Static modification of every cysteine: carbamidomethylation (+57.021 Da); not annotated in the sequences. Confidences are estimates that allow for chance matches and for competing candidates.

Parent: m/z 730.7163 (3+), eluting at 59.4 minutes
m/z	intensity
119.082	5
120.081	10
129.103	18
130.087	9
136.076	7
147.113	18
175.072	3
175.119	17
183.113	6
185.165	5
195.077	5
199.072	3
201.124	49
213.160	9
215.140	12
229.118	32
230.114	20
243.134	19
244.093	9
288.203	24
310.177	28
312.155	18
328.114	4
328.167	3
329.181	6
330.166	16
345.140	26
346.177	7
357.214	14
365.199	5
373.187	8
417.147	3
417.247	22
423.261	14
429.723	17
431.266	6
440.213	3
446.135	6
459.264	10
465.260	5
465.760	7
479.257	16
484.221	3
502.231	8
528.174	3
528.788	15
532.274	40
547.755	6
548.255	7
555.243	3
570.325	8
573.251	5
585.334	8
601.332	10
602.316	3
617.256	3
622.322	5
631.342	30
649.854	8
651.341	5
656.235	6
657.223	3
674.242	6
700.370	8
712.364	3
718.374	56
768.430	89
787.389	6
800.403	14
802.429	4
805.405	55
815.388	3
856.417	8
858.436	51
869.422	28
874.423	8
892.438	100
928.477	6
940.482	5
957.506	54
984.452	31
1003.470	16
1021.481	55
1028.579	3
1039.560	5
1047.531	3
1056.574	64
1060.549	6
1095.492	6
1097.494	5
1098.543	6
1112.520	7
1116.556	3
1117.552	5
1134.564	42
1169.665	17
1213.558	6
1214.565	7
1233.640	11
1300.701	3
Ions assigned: imm(F) (120.08), int(SS) (175.07), y1 (175.12), int(VL-28) (185.17), int(LD-28) (201.12), int(VL) (213.16), int(LE-28) (215.14), int(LD) (229.12), int(LE) (243.13), y2 (288.20), int(LES-18) (312.16), int(LES) (330.17), b3 (357.21), b6^2+ (365.20), int(PFQ) (373.19), y3 (417.25), b7^2+ (429.72), b8^2+ (479.26), int(PFQE) (502.23), b9^2+ (528.79), y4 (532.27), b10^2+ (585.33), b5 (601.33), y5 (631.34), b11^2+ (649.85), y6-18 (700.37), b6-17 (712.36), y6 (718.37), y7-18 (787.39), y7 (805.41), b7 (858.44), y8-18 (874.42), y8 (892.44), b8-17 (940.48), b8 (957.51), y9-18 (1003.47), y9 (1021.48), a9 (1028.58), b9 (1056.57), y10-18 (1116.56), y10 (1134.56), b10 (1169.67), y11 (1233.64)
Call: KLDPFQEVVLESSSVDELR
Match confidence: almost certain, 99%
Modifications: none | Mass error: +2.5 ppm | From protein: Ubiquitin carboxyl-terminal hydrolase 47 (USP47, Q96K76) | Position in protein: 1238-1256 | Order not fixed by the main ion series: K1-D3, P4-F5

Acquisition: The specimen is from Homo sapiens. The fragments were produced by HCD.